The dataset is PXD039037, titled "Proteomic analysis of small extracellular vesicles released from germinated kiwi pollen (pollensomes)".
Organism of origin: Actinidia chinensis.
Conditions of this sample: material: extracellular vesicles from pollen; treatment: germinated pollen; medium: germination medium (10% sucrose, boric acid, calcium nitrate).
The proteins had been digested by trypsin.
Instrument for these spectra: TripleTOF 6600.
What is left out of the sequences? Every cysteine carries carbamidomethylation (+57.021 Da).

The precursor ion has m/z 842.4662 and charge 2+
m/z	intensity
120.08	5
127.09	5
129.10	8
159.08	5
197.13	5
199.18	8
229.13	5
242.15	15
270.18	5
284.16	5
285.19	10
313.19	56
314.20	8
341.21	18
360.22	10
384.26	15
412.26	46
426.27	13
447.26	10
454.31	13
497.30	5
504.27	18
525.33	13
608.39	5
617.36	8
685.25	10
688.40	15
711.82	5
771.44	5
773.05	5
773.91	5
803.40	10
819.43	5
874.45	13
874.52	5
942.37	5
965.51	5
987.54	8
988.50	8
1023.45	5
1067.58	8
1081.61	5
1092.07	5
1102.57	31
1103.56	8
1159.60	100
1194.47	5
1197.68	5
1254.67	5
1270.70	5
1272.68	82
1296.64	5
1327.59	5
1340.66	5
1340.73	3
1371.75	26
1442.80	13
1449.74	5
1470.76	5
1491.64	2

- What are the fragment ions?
  - y3 +NVK, 360.22
- y4 +S, 447.26
- y5 +G, 504.27
- y6 +L, 617.36
- y7 +A, 688.40
- y9 +AD, 874.45
- y10 +L, 987.54
- y11 +D, 1102.57
- y12 +G, 1159.60
- y13 +L, 1272.68
- y14 +V, 1371.75
- y15 +A, 1442.80
- y16^2 +V, 771.44
- b3 +AAV, 242.15
- b4 +A, 313.19
- b5 +V, 412.26
- b12, 1067.58
- y1-H2O, 129.10
- y13-H2O, 1254.67
- a5, 384.26
- internal VAV, 270.18

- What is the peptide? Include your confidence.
  AAVAVLGDLADALGSNVK
Probability correct: 99%

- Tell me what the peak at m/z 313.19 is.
  The signal at m/z 313.19 is annotated b4: the first 4 residues (AAVA), charge 1+.